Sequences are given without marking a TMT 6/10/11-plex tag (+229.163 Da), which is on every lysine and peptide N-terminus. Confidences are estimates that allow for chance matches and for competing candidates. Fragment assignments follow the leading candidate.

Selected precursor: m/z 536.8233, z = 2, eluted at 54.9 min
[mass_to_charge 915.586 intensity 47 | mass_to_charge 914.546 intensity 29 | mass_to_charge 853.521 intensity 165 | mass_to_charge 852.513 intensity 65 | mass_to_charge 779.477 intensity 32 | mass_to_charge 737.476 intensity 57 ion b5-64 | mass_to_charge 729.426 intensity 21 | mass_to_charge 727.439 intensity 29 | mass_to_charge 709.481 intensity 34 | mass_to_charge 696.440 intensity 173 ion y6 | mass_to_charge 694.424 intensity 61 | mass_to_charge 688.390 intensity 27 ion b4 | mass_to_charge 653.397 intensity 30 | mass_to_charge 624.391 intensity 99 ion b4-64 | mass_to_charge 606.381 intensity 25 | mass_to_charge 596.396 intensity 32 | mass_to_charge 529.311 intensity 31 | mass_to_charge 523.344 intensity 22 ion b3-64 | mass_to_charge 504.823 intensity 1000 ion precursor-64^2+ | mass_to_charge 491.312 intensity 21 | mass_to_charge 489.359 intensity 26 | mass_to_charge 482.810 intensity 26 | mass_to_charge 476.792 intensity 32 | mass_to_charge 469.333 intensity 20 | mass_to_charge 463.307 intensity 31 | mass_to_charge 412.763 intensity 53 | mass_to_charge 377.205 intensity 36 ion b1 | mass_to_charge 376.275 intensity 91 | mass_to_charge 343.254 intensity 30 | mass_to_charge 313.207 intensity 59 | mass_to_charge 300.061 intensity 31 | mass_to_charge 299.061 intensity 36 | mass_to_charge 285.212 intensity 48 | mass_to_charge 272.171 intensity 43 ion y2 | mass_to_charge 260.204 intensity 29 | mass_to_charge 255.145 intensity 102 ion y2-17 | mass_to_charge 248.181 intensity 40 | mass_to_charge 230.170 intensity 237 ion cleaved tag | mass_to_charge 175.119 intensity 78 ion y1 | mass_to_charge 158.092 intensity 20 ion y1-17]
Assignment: M[Oxidation]PITIPR
Posterior probability: 98%
PTMs: oxidation on M1 | Elemental formula: C45[13C]4H86N11[15N]O12S | Calculated mass: 1071.6313 Da | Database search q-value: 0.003 | Protein's organism: Drosophila melanogaster

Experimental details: In terms of species, the sample is from Drosophila melanogaster. Sample conditions: run type: fraction series; strain: w1118; material: thorax (skeletal muscle), male; mixed conditions: age 1 week and 8 weeks; fraction: 7. Proteins were cut into peptides with trypsin. Spectra were acquired by HCD fragmentation; the instrument was Orbitrap Fusion.